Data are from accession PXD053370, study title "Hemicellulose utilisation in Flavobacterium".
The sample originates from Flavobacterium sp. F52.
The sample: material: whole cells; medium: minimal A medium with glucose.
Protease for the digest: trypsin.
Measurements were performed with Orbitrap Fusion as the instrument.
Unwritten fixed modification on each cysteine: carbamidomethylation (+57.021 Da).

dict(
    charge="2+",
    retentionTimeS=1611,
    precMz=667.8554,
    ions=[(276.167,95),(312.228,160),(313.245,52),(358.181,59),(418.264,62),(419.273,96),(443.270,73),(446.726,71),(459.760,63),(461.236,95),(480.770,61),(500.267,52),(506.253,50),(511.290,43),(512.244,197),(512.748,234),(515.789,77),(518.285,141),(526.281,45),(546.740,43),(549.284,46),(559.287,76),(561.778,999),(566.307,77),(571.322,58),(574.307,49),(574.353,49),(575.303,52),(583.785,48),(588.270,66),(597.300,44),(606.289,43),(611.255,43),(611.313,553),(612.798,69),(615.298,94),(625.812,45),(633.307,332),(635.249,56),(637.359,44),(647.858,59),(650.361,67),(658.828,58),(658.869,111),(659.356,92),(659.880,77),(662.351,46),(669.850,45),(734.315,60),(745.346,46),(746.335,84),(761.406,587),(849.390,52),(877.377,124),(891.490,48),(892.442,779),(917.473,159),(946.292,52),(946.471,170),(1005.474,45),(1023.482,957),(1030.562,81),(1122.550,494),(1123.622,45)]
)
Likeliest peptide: LVVMMKDELEK
Posterior probability: 80%
Runners-up: IVVMMKDELEK, probability 15%
Precursor neutral mass: 1333.696 Da
Peaks accounted for, assuming the first: b3+ at 312.23 | b4+ at 443.27 | y7++ at 446.73 | y4-H2O+ at 500.27 | y8++ at 512.24 | y8++ 13C at 512.75 | y4+ at 518.29 | y9++ at 561.78 | b5+ at 574.31 | y10++ at 611.31 | y5-H2O+ at 615.30 | y5+ at 633.31 | y6+ at 761.41 | y7+ at 892.44 | b8+ at 946.47 | y8-H2O+ at 1005.47 | y8+ at 1023.48 | y9+ at 1122.55